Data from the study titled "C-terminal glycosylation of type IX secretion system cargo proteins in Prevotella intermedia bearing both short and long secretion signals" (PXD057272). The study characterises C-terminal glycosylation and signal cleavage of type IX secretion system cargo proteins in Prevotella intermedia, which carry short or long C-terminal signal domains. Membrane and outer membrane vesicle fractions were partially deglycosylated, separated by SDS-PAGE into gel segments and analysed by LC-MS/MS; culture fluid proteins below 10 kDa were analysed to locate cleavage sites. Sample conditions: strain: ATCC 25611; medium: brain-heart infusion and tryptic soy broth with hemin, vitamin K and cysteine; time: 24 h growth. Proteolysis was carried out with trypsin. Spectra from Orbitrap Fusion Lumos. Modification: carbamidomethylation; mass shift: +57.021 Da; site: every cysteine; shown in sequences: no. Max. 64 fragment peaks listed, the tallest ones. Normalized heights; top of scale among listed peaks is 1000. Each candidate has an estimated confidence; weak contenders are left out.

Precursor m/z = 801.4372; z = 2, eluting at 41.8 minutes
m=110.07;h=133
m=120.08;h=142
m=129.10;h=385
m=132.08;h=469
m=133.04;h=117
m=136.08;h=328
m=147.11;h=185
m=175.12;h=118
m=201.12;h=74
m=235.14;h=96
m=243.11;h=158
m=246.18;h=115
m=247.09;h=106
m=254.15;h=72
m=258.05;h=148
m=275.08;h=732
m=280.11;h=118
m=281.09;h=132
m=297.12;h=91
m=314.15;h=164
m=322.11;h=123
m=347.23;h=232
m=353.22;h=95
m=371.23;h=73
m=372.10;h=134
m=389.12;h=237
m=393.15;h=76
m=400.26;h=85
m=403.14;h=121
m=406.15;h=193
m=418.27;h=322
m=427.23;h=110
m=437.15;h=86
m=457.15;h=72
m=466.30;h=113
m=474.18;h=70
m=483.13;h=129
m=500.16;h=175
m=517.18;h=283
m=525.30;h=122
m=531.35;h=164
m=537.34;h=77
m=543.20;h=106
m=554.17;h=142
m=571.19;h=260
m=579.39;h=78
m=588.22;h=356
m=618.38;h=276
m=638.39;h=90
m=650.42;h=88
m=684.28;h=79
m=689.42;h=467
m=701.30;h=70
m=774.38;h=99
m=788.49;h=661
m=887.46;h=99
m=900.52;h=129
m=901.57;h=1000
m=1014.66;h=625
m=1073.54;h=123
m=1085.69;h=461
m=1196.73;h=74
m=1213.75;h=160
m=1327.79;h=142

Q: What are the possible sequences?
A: NCNQAIIVASIATVK 99%

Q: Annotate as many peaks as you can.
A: [(129.10, "y1-H2O"), (133.04, "C(cam) immonium"), (147.11, "y1"), (201.12, "internal SI"), (243.11, "internal NQ"), (246.18, "y2"), (247.09, "a2"), (258.05, "b2-NH3"), (275.08, "b2"), (314.15, "internal NQA"), (347.23, "y3"), (371.23, "internal IVAS"), (372.10, "b3-NH3"), (389.12, "b3"), (400.26, "y4-H2O"), (403.14, "internal CNQ"), (418.27, "y4"), (427.23, "internal NQAI"), (474.18, "internal CNQA"), (500.16, "b4-NH3"), (517.18, "b4"), (531.35, "y5"), (571.19, "b5-NH3"), (588.22, "b5"), (618.38, "y6"), (684.28, "b6-NH3"), (689.42, "y7"), (701.30, "b6"), (788.49, "y8"), (901.57, "y9"), (1014.66, "y10"), (1085.69, "y11"), (1196.73, "y12-NH3"), (1213.75, "y12"), (1327.79, "y13")]

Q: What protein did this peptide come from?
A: Aerotolerance regulator BatD (CTM59_10250, A0A2M8TKN8), residues 794 to 808; number of other genes with the same peptide: 13.

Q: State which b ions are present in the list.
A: b2, b3, b4, b5 and b6.

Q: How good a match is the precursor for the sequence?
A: The calculated m/z comes out at 801.4376, for an error of -0.5 ppm.